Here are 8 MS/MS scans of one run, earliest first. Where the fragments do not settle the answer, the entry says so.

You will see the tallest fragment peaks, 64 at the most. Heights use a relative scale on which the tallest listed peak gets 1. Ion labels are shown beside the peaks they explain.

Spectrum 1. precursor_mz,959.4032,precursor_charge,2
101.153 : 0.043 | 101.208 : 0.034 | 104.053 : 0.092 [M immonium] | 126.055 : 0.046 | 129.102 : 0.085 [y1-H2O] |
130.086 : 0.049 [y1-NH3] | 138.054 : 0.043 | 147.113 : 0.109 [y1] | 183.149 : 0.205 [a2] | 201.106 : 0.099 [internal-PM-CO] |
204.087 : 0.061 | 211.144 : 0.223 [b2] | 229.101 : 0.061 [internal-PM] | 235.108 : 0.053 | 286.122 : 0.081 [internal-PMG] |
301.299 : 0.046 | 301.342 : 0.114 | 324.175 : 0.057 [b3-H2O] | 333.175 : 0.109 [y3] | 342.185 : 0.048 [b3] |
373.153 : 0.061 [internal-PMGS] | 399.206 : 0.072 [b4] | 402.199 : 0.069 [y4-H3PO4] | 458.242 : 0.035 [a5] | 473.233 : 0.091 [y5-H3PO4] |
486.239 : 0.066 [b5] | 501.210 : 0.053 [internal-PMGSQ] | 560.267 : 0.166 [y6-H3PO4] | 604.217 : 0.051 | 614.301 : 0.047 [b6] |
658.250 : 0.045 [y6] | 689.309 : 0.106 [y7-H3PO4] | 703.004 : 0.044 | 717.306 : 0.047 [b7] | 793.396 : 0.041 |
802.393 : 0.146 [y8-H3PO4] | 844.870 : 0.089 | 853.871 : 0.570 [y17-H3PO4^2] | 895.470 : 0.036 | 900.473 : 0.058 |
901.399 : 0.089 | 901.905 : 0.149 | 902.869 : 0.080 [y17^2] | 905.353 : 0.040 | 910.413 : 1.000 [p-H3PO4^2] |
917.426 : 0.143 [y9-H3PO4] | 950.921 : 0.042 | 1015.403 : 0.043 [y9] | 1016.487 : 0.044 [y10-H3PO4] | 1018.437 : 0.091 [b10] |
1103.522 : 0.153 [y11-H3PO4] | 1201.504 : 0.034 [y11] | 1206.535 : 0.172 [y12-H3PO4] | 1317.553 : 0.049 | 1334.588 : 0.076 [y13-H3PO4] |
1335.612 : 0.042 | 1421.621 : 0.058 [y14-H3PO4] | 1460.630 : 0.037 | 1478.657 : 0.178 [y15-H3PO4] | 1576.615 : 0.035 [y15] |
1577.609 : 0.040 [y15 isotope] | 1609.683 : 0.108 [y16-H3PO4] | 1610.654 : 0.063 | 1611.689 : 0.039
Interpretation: LPMGSQCSVDLESAS[+79.9663]GEK (0.95)

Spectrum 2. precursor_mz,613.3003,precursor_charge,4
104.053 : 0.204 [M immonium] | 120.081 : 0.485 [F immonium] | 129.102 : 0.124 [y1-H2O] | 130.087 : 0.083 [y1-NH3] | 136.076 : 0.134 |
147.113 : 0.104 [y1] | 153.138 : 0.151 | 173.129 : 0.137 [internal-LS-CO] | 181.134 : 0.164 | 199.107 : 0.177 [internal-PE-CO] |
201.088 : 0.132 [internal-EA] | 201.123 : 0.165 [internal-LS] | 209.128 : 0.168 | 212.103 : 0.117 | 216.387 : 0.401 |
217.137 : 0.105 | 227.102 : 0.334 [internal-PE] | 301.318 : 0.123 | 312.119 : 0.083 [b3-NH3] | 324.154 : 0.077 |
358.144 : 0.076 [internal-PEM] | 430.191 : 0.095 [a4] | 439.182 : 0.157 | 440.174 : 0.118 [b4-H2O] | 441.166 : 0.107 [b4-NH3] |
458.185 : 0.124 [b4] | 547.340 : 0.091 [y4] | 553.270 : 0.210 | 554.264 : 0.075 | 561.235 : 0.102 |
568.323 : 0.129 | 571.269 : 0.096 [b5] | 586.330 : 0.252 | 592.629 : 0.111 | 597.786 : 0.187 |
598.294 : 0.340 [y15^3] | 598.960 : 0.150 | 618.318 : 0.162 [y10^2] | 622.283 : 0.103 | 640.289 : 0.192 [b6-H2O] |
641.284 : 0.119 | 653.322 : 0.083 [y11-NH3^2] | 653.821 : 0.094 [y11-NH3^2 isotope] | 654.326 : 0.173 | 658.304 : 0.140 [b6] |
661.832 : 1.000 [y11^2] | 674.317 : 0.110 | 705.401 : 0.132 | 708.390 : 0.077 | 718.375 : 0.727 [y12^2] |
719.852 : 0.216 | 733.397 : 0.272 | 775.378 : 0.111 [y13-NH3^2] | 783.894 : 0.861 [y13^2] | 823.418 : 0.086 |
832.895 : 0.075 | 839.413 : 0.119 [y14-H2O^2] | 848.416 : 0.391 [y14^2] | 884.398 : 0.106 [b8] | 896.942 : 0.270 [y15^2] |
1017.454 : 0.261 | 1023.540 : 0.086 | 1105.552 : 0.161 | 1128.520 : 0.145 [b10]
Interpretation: QEAELSPEMISSGSWRDRPFK (0.99)

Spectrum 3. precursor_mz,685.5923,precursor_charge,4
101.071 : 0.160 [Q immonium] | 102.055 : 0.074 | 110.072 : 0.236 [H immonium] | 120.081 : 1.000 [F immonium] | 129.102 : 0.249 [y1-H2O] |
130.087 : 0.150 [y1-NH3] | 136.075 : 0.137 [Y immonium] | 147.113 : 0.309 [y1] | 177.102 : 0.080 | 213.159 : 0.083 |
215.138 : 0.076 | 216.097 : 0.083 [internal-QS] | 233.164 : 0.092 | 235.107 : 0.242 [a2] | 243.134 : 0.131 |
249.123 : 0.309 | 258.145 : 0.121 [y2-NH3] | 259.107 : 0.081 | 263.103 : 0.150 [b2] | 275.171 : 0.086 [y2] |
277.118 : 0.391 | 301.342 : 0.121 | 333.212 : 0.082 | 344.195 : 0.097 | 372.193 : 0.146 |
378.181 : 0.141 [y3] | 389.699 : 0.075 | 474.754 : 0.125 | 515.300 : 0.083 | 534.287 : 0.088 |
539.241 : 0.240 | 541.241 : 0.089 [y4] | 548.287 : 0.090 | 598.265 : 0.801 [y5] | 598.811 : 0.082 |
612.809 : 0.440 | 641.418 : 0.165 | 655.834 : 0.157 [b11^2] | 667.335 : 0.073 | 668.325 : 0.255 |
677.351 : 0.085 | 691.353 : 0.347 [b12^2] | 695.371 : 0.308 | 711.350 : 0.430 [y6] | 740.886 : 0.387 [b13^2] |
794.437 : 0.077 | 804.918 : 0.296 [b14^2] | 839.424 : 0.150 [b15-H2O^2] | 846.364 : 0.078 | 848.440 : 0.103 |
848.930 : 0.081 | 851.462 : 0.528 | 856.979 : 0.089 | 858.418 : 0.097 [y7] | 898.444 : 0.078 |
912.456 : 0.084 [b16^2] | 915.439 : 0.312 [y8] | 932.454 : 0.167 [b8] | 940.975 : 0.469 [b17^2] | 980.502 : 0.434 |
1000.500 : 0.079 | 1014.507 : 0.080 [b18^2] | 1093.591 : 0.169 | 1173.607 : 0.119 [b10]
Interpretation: DFLNRSAQLQHAVQSQGFIGYCQK with an M+1 precursor (0.99)

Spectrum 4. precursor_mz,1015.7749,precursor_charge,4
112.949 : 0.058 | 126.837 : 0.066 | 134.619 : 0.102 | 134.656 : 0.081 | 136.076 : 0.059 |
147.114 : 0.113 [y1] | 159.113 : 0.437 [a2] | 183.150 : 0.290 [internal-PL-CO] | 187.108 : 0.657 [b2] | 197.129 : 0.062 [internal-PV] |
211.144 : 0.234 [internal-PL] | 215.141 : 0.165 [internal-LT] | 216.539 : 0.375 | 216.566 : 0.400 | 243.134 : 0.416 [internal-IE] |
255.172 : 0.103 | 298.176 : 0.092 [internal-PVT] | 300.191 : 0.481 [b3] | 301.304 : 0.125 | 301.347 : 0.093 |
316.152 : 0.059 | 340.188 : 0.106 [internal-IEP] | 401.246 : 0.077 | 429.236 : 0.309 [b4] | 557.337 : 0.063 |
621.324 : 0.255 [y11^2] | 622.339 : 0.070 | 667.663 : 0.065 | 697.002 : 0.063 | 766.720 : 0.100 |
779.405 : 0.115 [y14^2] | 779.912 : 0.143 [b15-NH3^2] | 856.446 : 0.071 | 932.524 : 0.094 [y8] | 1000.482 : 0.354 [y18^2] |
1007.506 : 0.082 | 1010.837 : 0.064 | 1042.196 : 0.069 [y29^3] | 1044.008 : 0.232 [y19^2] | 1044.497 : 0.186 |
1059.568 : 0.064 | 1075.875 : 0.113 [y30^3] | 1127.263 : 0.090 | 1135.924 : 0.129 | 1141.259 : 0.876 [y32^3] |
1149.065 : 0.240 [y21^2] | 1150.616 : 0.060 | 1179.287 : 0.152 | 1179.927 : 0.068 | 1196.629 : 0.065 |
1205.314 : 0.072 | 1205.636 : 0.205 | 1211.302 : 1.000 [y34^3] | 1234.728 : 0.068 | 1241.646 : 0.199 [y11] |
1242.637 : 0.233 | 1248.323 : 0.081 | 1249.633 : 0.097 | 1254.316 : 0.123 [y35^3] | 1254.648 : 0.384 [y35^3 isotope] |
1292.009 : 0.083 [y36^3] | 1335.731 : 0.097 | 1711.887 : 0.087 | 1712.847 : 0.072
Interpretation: SVIEPLPVTPTRDVATSPISPTEN[+0.9840]NTTPPDALTRNTEK (0.75); alternatively SVIEPLPVTPTRDVATSPISPTENN[+0.9840]TTPPDALTRNTEK (0.10)

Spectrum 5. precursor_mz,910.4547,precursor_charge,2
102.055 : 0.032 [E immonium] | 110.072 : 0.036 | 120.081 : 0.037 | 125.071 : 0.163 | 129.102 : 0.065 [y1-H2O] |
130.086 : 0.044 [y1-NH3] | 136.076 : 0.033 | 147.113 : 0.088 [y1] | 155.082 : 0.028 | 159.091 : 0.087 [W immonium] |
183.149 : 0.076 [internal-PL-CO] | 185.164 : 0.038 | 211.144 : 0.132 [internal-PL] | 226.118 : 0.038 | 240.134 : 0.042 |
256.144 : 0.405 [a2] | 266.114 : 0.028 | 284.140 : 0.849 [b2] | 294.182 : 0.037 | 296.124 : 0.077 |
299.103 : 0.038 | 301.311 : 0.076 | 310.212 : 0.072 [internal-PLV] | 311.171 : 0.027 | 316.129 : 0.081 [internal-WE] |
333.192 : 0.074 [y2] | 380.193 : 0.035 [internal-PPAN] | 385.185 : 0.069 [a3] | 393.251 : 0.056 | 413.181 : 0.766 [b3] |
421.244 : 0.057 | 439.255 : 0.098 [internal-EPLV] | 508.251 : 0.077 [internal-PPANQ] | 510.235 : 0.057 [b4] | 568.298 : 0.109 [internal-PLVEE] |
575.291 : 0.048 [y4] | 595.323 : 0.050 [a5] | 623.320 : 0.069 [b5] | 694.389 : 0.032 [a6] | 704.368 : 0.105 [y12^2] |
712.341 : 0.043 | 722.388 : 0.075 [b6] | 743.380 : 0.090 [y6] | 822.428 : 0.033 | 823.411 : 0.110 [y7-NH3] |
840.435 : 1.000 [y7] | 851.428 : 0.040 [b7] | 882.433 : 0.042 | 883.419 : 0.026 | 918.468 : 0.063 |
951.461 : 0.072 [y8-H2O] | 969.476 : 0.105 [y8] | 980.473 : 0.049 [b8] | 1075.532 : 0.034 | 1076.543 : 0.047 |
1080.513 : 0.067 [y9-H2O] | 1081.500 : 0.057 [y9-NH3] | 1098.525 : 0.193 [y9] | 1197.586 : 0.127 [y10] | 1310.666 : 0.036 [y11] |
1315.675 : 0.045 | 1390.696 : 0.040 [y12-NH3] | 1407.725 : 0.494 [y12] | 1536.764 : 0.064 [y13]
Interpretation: PWEPLVEEPPANQWK (0.99)

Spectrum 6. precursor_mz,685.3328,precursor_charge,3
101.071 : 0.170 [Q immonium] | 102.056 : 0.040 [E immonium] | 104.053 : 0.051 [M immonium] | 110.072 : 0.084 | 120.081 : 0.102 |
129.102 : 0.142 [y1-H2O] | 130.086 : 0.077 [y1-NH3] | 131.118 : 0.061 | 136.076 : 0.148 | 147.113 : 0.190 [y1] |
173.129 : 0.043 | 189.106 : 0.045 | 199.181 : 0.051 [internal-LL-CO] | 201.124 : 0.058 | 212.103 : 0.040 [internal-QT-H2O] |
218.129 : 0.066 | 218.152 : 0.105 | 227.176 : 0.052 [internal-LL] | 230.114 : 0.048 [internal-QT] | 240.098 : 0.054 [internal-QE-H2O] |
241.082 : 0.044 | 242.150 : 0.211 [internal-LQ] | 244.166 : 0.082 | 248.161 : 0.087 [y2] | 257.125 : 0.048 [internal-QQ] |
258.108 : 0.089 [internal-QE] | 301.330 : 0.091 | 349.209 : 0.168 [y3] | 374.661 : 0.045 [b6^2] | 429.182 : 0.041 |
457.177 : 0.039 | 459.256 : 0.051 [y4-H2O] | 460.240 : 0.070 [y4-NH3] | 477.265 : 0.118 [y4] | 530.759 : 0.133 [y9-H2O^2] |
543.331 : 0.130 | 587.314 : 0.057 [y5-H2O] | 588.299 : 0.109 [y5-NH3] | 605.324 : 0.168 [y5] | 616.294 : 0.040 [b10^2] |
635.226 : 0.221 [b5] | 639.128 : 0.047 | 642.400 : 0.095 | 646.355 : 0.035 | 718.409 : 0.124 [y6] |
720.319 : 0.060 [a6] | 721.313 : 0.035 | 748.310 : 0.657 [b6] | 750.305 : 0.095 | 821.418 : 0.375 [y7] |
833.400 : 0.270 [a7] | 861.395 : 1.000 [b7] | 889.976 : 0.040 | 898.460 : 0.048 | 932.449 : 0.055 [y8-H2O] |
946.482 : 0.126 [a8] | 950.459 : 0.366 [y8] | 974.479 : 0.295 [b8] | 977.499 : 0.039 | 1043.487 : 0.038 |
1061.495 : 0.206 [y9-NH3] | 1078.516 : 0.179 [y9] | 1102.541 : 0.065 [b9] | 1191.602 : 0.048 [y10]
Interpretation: MRDCELLLQECIQQTTK with an M+2 precursor (0.90)

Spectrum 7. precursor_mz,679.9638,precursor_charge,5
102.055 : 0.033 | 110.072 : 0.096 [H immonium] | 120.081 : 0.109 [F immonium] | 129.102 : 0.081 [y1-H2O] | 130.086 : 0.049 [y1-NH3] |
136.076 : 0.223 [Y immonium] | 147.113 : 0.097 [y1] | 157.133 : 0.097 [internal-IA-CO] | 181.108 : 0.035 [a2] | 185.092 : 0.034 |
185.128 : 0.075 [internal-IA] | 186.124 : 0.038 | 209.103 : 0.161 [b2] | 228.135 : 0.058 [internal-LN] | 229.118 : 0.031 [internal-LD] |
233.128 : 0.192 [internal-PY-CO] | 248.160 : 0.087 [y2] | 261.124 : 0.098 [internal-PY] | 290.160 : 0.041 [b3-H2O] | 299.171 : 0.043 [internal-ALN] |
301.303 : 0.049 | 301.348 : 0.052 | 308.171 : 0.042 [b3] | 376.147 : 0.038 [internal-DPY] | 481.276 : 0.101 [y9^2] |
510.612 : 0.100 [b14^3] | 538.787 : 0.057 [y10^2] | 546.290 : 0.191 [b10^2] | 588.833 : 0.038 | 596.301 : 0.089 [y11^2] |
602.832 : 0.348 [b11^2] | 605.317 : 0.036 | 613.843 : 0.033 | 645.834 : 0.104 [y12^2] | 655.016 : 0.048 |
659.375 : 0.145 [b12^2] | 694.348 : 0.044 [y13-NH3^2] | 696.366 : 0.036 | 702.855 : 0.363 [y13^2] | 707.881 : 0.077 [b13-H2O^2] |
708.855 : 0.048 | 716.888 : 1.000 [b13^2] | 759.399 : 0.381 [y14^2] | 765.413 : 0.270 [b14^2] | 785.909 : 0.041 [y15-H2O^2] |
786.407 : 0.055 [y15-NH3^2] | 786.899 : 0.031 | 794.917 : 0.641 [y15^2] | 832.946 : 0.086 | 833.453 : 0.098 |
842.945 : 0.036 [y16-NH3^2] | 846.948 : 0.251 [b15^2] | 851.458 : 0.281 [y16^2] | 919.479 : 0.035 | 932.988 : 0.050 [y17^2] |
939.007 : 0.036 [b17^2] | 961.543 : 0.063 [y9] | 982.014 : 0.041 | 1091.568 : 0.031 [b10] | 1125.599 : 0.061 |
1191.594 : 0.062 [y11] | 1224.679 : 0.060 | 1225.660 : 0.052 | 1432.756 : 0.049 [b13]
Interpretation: HAVGPRPQTFLLDPYIALNVDDSRIGQTATK with an M+2 precursor (0.99)

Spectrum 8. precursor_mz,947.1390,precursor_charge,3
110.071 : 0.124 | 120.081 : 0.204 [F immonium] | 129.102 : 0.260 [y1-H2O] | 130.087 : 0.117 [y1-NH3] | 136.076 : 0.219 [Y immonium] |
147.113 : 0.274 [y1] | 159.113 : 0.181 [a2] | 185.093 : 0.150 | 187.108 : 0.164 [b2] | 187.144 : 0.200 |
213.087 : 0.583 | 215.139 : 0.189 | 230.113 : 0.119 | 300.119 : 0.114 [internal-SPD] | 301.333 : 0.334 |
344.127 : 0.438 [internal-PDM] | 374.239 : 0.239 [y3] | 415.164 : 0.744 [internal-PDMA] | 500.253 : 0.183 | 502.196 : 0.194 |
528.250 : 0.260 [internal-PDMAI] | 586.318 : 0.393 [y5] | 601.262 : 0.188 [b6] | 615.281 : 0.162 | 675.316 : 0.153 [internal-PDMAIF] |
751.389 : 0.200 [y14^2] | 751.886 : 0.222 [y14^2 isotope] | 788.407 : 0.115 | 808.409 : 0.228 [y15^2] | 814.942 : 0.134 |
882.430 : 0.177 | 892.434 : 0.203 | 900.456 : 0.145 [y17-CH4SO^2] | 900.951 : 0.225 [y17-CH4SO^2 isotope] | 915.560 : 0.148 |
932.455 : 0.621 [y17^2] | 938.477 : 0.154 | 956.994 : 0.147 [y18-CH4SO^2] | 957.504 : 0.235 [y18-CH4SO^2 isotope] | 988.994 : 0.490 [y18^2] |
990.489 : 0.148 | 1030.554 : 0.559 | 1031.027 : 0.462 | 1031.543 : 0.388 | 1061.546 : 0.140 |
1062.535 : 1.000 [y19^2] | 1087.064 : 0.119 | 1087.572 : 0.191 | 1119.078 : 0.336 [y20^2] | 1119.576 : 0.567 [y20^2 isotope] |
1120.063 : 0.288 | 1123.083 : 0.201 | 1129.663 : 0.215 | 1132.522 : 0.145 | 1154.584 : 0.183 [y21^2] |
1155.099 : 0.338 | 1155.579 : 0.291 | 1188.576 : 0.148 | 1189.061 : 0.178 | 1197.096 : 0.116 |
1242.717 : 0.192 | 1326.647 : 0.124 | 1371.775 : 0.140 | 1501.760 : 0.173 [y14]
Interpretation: VSPDMAIFITM[+15.9949]NPGYAGRSNLPDNLK with an M+2 precursor (0.90)

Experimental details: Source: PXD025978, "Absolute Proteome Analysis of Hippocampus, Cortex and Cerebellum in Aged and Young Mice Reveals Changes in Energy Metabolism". The material is from Mus musculus. Experimental condition: strain: C57BL/10J; extract: SDS lysate, MED FASP LysC and trypsin digest. Protease: trypsin. Instrument: Q Exactive HF (fragmentation by HCD).